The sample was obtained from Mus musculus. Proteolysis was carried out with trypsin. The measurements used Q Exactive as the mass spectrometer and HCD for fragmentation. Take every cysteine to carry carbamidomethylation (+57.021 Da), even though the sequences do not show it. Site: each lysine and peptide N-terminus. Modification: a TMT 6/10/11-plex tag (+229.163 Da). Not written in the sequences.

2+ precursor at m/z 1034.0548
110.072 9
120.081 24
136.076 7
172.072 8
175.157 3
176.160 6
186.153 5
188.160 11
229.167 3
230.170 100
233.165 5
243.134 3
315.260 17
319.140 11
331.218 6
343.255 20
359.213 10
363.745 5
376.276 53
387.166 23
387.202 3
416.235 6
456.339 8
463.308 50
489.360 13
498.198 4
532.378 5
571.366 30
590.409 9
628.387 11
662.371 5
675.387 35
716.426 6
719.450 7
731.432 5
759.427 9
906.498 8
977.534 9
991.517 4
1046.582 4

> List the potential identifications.
ILDGMFAVCGVPDSK
Match confidence: 99%

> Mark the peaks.
120.081 [imm(F)], 230.170 [cleaved tag], 315.260 [a1], 343.255 [b1], 376.276 [y1], 456.339 [b2], 463.308 [y2], 571.366 [b3], 628.387 [b4], 675.387 [y4], 731.432 [a5], 759.427 [b5], 906.498 [b6], 977.534 [b7], 991.517 [y7]